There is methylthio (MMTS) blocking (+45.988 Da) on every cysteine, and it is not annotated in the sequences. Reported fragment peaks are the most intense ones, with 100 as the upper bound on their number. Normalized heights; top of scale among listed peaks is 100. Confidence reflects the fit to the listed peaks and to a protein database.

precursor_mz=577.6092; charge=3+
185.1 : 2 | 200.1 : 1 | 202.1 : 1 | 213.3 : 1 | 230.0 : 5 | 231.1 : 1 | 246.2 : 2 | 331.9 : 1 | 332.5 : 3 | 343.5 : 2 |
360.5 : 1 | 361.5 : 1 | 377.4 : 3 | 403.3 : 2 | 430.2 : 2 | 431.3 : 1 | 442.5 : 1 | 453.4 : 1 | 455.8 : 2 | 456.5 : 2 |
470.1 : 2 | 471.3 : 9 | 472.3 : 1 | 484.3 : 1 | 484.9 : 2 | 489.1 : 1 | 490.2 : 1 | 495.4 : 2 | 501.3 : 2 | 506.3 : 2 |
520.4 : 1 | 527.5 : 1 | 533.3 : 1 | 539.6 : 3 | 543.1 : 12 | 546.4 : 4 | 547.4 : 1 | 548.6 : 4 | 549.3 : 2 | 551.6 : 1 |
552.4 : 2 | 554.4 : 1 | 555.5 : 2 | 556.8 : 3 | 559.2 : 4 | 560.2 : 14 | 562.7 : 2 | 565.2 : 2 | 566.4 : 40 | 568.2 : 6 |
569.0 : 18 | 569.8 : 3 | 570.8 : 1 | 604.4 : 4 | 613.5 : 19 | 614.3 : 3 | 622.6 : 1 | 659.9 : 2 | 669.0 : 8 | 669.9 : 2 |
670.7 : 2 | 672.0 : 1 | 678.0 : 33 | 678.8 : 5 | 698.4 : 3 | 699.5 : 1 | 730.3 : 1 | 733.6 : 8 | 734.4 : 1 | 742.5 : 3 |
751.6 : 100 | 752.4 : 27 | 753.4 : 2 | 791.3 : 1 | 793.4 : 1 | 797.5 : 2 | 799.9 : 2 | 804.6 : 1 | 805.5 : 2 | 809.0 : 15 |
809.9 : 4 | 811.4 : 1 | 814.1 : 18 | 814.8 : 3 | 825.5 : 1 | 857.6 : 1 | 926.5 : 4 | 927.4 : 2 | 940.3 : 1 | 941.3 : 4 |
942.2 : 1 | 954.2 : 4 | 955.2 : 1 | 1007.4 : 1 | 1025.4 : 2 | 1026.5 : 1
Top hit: NDFEEEYSVETIKK (high, 99%)
PTMs: none
Chemical formula: C76H115N17O29
Explained intensity: 39%
Cleavages seen: 4 of 13
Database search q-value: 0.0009
Protein match: Protein disulfide-isomerase (BEMITA_LOCUS9406, A0A9P0AFJ2)
Protein's organism: Bemisia tabaci
Observed mass: 1729.806 Da
Residues the ladder does not order: E5-K14
Assigned peaks:
m/z 751.6: y12²⁺
m/z 678.0: y11²⁺
m/z 613.5: y10²⁺
m/z 809.0: y13²⁺
m/z 471.3: y4-H2O
m/z 669.0: y11-H2O²⁺
m/z 230.0: b2
m/z 506.3: b4
m/z 472.3: y4-H2O 13C

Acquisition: Derived from Bemisia tabaci. Recorded for this sample: material: whole adult insects; medium: cotton seedlings. Protease: trypsin. The mass spectrometer was LTQ Orbitrap Velos. Fragment masses are of low resolution, good to about 0.5 m/z.